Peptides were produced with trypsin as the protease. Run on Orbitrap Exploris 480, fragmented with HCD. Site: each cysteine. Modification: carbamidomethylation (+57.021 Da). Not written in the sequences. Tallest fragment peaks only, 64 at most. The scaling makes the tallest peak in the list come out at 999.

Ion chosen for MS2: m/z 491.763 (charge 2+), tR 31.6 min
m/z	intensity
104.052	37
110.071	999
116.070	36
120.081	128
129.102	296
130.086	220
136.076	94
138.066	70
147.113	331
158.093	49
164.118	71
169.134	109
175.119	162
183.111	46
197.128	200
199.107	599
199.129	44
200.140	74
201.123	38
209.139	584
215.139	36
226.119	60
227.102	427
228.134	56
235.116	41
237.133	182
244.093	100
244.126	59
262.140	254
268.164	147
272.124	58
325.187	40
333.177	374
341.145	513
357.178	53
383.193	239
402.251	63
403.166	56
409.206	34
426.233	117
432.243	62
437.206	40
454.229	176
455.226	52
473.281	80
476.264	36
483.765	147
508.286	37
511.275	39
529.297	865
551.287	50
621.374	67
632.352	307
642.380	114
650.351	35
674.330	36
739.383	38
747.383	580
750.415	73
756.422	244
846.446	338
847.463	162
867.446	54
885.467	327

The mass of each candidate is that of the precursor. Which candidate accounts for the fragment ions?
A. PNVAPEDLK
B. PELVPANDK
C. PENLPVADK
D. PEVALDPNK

Answer C: PENLPVADK.

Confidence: 99%
Peak assignments:
| m/z | ion |
|---|---|
| 147.11 | y1 |
| 262.14 | y2 |
| 333.18 | y3 |
| 432.24 | y4 |
| 529.30 | y5 |
| 642.38 | y6 |
| 756.42 | y7 |
| 885.47 | y8 |
| 227.10 | b2 |
| 341.15 | b3 |
| 454.23 | b4 |
| 551.29 | b5 |
| 650.35 | b6 |
| 129.10 | y1-18 |
| 130.09 | y1-17 |
| 244.13 | y2-18 |
| 437.21 | b4-17 |
| 199.11 | a2 |
| 426.23 | a4 |
| 169.13 | PV-28 internal |
| 197.13 | PV internal |
| 200.14 | NL-28 internal |
| 228.13 | NL internal |
| 244.09 | EN internal |
| 268.16 | PVA internal |
| 325.19 | NLP internal |
| 357.18 | ENL internal |
| 383.19 | PVAD internal |